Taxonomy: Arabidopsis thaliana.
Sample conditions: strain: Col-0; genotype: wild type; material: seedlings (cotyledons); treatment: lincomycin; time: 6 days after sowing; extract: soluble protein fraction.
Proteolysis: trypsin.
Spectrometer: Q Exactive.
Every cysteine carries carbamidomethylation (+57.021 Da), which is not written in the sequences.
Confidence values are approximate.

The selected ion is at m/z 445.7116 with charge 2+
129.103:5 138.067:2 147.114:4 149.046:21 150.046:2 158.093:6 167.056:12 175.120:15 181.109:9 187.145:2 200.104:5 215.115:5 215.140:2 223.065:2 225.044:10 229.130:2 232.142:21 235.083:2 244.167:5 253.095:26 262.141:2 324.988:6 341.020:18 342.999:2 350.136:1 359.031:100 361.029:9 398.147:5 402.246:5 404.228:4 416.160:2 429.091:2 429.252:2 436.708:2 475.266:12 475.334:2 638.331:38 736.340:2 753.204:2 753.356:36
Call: HDYAASAR 99%
Formula: C37H55N13O13
Precursor error: +5.0 ppm
Share of listed intensity explained: 37%
Backbone bonds with an ion: 5 of 7
Order taken from the database: A5-A7
Labelled peaks: 158.09 (y1-NH3+), 175.12 (y1+), 229.13 (y2-NH3+), 235.08 (b2-H2O+), 253.10 (b2+), 350.14 (internal-DYA), 398.15 (b3-H2O+), 404.23 (y4+), 416.16 (b3+), 436.71 (precursor-H2O++), 475.27 (y5+), 638.33 (y6+), 753.36 (y7+)